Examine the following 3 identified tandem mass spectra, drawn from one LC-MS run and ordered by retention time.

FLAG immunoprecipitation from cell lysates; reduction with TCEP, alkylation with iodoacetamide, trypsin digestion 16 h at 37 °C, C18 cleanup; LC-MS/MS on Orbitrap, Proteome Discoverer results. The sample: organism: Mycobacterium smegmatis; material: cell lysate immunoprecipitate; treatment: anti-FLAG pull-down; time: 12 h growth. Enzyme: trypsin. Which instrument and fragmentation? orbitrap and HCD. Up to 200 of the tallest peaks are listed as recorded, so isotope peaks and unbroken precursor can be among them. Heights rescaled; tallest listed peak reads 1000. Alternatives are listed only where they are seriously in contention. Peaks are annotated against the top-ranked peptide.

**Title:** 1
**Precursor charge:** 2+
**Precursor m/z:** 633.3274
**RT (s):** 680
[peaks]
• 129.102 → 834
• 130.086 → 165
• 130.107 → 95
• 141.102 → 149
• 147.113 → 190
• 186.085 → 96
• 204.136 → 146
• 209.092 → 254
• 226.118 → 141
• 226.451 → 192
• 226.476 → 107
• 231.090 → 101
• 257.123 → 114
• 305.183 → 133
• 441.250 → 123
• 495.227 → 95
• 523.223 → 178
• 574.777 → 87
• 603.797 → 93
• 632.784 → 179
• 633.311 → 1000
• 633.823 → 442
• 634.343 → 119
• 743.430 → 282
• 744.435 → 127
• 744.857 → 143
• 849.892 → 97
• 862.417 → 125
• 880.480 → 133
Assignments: {"147.113": "y1 +K", "204.136": "y2 +G", "305.183": "y3 +T", "743.430": "y7", "880.480": "y8 +H", "186.085": "b2 +AN", "257.123": "b3 +A", "523.223": "b5 +EH", "862.417": "b8 +PIE", "129.102": "y1-18", "130.086": "y1-17", "495.227": "a5", "130.107": "y1-18 iso1", "744.435": "y7 iso1"}
Match: ANAEHPIEVTGK
Probability correct: 99%
Lower-ranked matches: none close
Modifications: none | Monoisotopic mass: 1264.6412 Da

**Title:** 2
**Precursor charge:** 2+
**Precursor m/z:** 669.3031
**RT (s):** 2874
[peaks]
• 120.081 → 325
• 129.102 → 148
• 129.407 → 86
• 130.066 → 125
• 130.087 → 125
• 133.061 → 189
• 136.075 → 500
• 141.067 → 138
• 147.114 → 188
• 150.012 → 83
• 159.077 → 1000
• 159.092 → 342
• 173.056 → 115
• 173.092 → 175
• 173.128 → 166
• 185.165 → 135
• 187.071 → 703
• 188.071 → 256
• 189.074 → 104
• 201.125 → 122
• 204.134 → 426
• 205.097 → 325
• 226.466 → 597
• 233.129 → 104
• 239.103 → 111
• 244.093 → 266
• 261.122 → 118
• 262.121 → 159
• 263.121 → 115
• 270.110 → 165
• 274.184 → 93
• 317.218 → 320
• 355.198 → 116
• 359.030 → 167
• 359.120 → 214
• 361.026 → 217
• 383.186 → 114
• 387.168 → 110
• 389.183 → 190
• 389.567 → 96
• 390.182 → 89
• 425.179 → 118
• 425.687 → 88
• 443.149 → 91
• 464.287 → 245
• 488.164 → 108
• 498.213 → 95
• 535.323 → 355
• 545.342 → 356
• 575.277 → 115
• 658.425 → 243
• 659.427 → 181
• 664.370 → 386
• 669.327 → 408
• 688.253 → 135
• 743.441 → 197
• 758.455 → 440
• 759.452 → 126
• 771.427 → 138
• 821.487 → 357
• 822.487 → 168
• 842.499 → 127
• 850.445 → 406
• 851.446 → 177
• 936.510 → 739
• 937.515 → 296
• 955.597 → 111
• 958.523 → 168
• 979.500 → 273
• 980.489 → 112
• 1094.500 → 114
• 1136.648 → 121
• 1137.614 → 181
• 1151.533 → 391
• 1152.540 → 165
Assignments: {"147.114": "y1 +K", "204.134": "y2 +G", "317.218": "y3 +L", "464.287": "y4 +F", "535.323": "y5 +A", "664.370": "y6 +E", "850.445": "y7 +W", "979.500": "y8 +E", "1094.500": "y9 +D", "1151.533": "y10 +G", "187.071": "b2 +DA", "244.093": "b3 +G", "359.120": "b4 +D", "488.164": "b5 +E", "129.102": "y1-18", "130.087": "y1-17", "159.077": "a2", "173.056": "internal GD", "387.168": "internal WEA", "120.081": "imm(F)", "159.092": "imm(W)", "851.446": "y7 iso1", "1152.540": "y10 iso1"}
Match: DAGDEWEAFLGK
Probability correct: 99%
Lower-ranked matches: none close
Modifications: none | Monoisotopic mass: 1336.5935 Da

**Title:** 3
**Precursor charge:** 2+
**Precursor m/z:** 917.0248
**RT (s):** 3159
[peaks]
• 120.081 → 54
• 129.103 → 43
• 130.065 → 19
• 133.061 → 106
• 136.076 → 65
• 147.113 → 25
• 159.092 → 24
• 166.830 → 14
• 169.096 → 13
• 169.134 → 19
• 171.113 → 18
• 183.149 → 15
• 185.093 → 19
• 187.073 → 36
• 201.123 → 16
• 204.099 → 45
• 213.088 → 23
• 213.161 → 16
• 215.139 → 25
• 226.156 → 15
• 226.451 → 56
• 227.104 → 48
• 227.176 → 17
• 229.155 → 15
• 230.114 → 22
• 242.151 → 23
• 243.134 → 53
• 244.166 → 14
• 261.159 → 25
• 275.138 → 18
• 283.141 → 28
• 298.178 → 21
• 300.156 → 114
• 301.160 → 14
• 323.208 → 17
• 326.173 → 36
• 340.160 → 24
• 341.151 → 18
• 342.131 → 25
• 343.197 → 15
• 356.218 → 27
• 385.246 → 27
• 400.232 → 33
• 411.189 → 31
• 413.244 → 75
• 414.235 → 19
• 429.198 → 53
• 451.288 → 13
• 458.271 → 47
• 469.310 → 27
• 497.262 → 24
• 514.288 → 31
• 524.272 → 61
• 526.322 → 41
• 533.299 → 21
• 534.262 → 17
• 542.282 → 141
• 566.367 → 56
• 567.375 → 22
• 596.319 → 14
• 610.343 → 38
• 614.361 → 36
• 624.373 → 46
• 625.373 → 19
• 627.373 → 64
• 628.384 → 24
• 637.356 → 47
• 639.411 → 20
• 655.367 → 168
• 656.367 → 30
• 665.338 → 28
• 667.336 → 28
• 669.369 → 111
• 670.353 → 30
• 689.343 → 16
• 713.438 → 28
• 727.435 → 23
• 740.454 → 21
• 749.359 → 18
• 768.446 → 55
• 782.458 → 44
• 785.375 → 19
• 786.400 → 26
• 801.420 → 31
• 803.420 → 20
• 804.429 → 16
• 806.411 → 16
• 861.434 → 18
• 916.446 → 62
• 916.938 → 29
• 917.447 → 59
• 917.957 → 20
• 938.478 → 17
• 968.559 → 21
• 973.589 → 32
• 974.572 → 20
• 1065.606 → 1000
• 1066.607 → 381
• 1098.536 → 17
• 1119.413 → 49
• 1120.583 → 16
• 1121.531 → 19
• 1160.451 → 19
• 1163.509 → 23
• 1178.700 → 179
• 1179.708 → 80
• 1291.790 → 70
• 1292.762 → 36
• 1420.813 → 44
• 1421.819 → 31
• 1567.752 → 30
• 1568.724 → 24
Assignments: {"400.232": "y4", "669.369": "y7 +PTA", "782.458": "y8 +L", "968.559": "y10 +SV", "1065.606": "y11 +P", "533.299": "y11(2+)", "1178.700": "y12 +I", "1291.790": "y13 +I", "1420.813": "y14 +E", "243.134": "b2 +LE", "300.156": "b3 +G", "413.244": "b4 +L", "542.282": "b5 +E", "655.367": "b6 +I", "768.446": "b7 +I", "524.272": "b5-18", "637.356": "b6-18", "215.139": "a2", "385.246": "a4", "514.288": "a5", "627.373": "a6", "740.454": "a7", "169.096": "internal AP", "171.113": "internal GL", "185.093": "internal PS", "187.073": "internal EG", "213.161": "internal VL", "227.176": "internal II", "298.178": "internal IPS", "356.218": "internal LEI", "429.198": "internal EGLE", "301.160": "b3 iso1", "656.367": "b6 iso1", "1066.607": "y11 iso1", "1179.708": "y12 iso1", "1421.819": "y14 iso1"}
Match: LEGLEIIPSVLPTAPAGR
Probability correct: 99%
Lower-ranked matches: none close
Modifications: none | Monoisotopic mass: 1832.0407 Da